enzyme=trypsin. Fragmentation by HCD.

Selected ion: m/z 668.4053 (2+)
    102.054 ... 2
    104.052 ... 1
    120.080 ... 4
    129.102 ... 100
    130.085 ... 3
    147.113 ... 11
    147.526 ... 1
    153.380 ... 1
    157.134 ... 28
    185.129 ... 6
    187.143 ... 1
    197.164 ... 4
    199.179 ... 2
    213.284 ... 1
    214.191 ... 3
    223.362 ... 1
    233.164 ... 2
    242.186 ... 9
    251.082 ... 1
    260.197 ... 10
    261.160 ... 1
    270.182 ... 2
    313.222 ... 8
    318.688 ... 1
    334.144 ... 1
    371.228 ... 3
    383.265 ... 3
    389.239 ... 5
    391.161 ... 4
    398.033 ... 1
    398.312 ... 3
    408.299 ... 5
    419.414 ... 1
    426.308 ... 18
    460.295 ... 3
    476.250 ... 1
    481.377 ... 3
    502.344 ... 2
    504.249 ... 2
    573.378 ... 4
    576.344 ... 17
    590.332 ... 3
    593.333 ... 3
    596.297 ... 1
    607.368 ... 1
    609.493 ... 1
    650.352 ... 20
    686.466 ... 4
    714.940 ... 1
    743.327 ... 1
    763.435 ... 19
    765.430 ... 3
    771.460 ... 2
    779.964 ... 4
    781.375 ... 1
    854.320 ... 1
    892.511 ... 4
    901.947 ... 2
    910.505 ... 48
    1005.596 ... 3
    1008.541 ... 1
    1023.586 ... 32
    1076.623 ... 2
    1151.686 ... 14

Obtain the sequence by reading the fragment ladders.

The precursor appears at m/z 668.4053 with charge 2+; its neutral mass is 1334.796 Da.

y series, read from the C-terminus, beginning at water plus a proton (19.018):
y1 147.113: +128.095 = K
y2 260.197: +113.084 = L/I
y3 389.239: +129.042 = E
y5 593.333: +204.094 = a gap that fits F + G (order open)
y6 650.352: +57.019 = G
y7 763.435: +113.083 = L/I
y8 910.505: +147.070 = F
y9 1023.586: +113.081 = L/I
y10 1151.686: +128.100 = K
Last y -> MH+ (whole peptide): 184.12 = a gap that fits A + L/I (order open)

Beginning at a proton (1.007), read the b ions from the N-terminus:
b2 185.129: +184.122 = a gap that fits A + L/I (order open)
b3 313.222: +128.093 = K
b4 426.308: +113.086 = L/I
b5 573.378: +147.070 = F
b6 686.466: +113.088 = L/I
b? 1076.623: +390.157 = unidentified residues
Interval from the last b ion to the full peptide (MH+ less H2O): 241.17 = a gap that fits K + L/I (order open)

That gives <gap 184.122>KLFLG<gap 204.094>ELK; these steps do not settle the rest. L stands for leucine or isoleucine, which have the same mass.

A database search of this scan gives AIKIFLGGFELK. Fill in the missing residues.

AI weighs 184.121, for the gap of 184.122.
GF weighs 204.090, for the gap of 204.094.
The whole peptide comes to 1334.796 Da, against 1334.796 measured.

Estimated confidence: very high, 99%
Labelled peaks: 147.113 y1, 260.197 y2, 389.239 y3, 593.333 y5, 650.352 y6, 763.435 y7, 910.505 y8, 1023.586 y9, 1151.686 y10, 576.344 y10++, 185.129 b2, 313.222 b3, 426.308 b4, 573.378 b5, 686.466 b6, 1076.623 b10, 129.102 y1-H2O, 130.085 y1-NH3, 242.186 y2-H2O, 371.228 y3-H2O, 408.299 b4-H2O, 157.134 a2, 398.312 a4, 233.164 int(IF-CO), 261.160 int(IF), 391.161 int(GGFE), 102.054 Imm-E, 120.080 Imm-F